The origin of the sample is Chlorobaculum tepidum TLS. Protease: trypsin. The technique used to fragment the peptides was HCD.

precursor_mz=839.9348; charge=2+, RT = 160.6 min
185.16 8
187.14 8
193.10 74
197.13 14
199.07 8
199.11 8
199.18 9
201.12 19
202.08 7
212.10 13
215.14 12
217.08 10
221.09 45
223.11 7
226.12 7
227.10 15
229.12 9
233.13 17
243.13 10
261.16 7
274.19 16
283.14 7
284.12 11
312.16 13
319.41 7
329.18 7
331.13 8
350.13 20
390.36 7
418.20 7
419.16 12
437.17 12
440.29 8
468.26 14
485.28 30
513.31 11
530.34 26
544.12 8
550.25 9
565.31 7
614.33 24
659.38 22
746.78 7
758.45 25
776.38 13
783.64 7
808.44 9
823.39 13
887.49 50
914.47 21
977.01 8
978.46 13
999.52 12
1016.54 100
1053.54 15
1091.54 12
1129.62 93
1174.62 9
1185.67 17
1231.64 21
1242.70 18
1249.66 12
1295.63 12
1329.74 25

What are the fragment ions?
530.34 = y4 | 659.38 = y5 | 758.45 = y6 | 887.49 = y7 | 1016.54 = y8 | 1129.62 = y9 | 565.31 = y9 2+ | 1242.70 = y10 | 1329.74 = y11 | 221.09 = b2 | 350.13 = b3 | 437.17 = b4 | 550.25 = b5 | 513.31 = y4-NH3 | 419.16 = b4-H2O | 193.10 = a2 | 199.07 = internal ES-H2O | 201.12 = internal SL | 215.14 = internal LE-CO | 217.08 = internal ES | 229.12 = internal EV | 243.13 = internal LE

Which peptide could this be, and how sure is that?
1. GYESLLEEVENIKR - very high, 99%

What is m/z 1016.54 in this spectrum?
The peak at m/z 1016.54 comes from y8, that is, the last 8 residues (EEVENIKR), charge 1+.

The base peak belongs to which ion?
m/z 1016.54 corresponds to y8, i.e. the last 8 residues (EEVENIKR), charge 1+.